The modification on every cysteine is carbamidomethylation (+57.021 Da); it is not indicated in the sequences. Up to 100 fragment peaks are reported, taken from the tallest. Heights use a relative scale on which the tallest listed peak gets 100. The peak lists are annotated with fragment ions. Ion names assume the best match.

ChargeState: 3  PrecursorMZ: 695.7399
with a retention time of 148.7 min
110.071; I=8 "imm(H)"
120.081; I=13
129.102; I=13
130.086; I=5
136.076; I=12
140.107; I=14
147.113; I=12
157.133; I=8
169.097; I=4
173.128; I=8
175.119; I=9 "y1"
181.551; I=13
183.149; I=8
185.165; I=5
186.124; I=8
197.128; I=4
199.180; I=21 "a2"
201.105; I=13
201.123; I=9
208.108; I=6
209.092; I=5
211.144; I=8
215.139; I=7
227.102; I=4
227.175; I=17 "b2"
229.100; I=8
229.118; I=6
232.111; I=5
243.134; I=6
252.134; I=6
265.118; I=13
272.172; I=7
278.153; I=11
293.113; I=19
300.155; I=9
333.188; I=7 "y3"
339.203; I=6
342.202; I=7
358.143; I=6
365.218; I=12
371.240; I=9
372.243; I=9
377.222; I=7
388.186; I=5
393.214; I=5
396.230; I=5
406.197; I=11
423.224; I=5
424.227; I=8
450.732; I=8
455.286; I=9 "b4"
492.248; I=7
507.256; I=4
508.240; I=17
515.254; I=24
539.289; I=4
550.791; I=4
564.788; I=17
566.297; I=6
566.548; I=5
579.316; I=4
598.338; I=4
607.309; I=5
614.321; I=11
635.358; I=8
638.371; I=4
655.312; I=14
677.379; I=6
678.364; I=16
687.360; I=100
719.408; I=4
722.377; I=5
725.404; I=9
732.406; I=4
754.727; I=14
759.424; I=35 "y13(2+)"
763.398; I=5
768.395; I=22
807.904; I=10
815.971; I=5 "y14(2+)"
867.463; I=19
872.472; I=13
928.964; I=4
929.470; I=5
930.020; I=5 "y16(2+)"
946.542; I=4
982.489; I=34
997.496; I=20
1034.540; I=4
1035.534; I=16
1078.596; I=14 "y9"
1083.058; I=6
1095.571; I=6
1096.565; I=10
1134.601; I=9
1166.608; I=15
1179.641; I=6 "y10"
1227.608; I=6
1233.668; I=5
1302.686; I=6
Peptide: LLLDIPLQTPHK[Propionyl]LVDTGR - long shot, 35%; else none of these - likely, 65%

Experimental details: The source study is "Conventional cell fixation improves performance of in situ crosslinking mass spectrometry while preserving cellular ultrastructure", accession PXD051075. The study's record names Escherichia coli and Homo sapiens. Experimental condition: strain: A549; material: cells; treatment: 4% formaldehyde fixation; dose: 1 mM labeling reagent; time: 30 min labeling; medium: Ham's F-12K with 10% FBS. The digest was prepared with trypsin. Acquisition details: instrument Orbitrap Eclipse, fragmentation HCD.